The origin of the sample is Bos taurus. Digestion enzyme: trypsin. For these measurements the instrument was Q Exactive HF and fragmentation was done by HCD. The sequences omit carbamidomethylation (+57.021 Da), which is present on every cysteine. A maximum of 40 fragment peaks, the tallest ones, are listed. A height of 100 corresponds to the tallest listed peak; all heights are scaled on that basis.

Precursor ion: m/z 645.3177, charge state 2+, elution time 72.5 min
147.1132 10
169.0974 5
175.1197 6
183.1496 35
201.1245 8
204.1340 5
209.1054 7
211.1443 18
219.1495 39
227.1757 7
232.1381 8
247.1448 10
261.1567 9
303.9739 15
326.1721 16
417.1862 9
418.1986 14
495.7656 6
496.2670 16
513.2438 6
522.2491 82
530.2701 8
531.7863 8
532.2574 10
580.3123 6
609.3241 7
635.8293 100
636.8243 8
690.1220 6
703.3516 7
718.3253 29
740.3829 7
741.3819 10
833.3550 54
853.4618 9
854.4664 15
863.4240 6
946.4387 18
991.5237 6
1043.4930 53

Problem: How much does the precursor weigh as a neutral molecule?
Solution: 1288.621 Da, i.e. (m/z − 1.00728) × 2.

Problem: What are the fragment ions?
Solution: 175.1197 y_1+ +R | 232.1381 y_2+ +G | 418.1986 y_4+ +GE | 532.2574 y_5+ +N | 718.3253 y_6+ +W | 833.3550 y_7+ +D | 417.1862 y_7++ | 946.4387 y_8+ +L | 1043.4930 y_9+ +P | 522.2491 y_9++ | 247.1448 b_2+ +FV | 513.2438 y_9-H2O++ | 740.3829 b_6-H2O+ | 219.1495 a_2+ | 183.1496 internal PL-CO | 211.1443 internal PL | 326.1721 internal PLD

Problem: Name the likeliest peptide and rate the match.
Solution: FVPLDWNGEGR
How sure: 99%
Other possibilities: n/a

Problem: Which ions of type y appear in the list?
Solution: y1, y2, y4, y5, y6, y7, y8 and y9.

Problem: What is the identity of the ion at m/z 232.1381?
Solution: m/z 232.1381 is y_2+: the last 2 residues (GR), charge 1+.

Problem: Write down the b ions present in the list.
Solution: b2.

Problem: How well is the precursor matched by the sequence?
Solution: m/z (calc) = 645.3173; error = +0.6 ppm.